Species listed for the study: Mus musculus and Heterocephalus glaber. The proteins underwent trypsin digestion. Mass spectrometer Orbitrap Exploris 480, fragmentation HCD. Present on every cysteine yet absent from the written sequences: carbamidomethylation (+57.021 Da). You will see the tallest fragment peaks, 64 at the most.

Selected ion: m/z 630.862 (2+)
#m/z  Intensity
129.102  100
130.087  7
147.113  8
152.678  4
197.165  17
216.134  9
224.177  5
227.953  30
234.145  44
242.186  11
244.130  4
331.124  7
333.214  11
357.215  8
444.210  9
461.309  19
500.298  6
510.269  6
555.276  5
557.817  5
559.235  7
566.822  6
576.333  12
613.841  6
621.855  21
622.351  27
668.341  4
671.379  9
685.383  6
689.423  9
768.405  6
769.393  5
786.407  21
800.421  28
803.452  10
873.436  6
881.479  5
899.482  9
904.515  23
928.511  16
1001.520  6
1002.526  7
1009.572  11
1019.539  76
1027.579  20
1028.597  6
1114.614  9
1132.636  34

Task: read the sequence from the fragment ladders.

The 2+ precursor at m/z 630.862 corresponds to a neutral mass of 1259.709 Da.

y ladder (C-terminus first), start = water + proton (19.018):
y1 147.113: +128.095 = K
y2 234.145: +87.032 = S
y3 333.214: +99.069 = V
y4 461.309: +128.095 = K
y5 576.333: +115.024 = D
y6 689.423: +113.090 = L/I
y7 803.452: +114.029 = N
y8 904.515: +101.063 = T
y9 1019.539: +115.024 = D
y10 1132.636: +113.097 = L/I
Whole peptide (MH+) minus the last y ion: 128.08 = K

b ions: N-terminus first, starting mass one proton (1.007):
b2 242.186: +241.179 = perhaps K + L/I (order unknown)
b3 357.215: +115.029 = D
b(n) 685.383: +328.168 = a gap of unknown composition
b(n) 800.421: +115.038 = D
b(n) 928.511: +128.090 = K
b(n) 1027.579: +99.068 = V
b(n) 1114.614: +87.035 = S
Delta (MH+ - H2O - last b): 128.09 = K

KIDTNLDKVSK matches; calculated mass 1259.709 Da. The steps do not tell L from I, so the letters chosen there are not shown by the ladders.

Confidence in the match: 99%
Annotated peaks: 129.10 is y1-H2O, 130.09 is y1-NH3, 147.11 is y1, 216.13 is y2-H2O, 224.18 is b2-H2O, 234.15 is y2, 242.19 is b2, 244.13 is internal DK, 331.12 is internal DTN, 333.21 is y3, 357.22 is b3, 444.21 is internal IDTN, 461.31 is y4, 510.27 is y9++, 555.28 is b5-NH3, 557.82 is b10++, 566.82 is y10++, 576.33 is y5, 621.86 is precursor-H2O++, 622.35 is precursor-NH3++, 685.38 is b6, 689.42 is y6, 800.42 is b7, 803.45 is y7, 904.52 is y8, 928.51 is b8, 1001.52 is y9-H2O, 1002.53 is y9-NH3, 1009.57 is b9-H2O, 1019.54 is y9, 1027.58 is b9, 1114.61 is b10, 1132.64 is y10